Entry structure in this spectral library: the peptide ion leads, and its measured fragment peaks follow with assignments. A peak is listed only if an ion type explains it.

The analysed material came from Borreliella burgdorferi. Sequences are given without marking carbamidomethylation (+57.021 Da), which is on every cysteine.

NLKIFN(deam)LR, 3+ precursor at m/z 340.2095
84.0811 100 Imm-K-NH3
86.0967 9 Imm-L/I
101.1076 2 Imm-K
112.0872 1 Imm-R-NH3
120.0812 5 Imm-F
158.0928 4 y1-NH3
175.1194 16 y1
201.1240 2 internal N(deam)L-CO
229.1190 1 internal N(deam)L
263.1032 2 internal FN(deam)
271.1773 7 y2-NH3
288.2038 95 y2
386.2044 2 y3-NH3
403.2310 17 y3
533.2735 2 y4-NH3
550.2997 42 y4
Probability correct: 0.90

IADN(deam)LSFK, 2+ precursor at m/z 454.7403
84.0811 31 Imm-K-NH3
86.0967 100 Imm-L/I
120.0811 17 Imm-F
129.1026 47 y1-H2O
130.0866 12 y1-NH3
147.1131 15 y1
157.1339 21 a2
173.1288 3 internal LS-CO
185.1289 14 b2
201.1240 4 internal LS
300.1563 3 b3
591.3156 3 y5-H2O
609.3262 39 y5
724.3535 19 y6
795.3936 36 y7
Probability correct: 0.99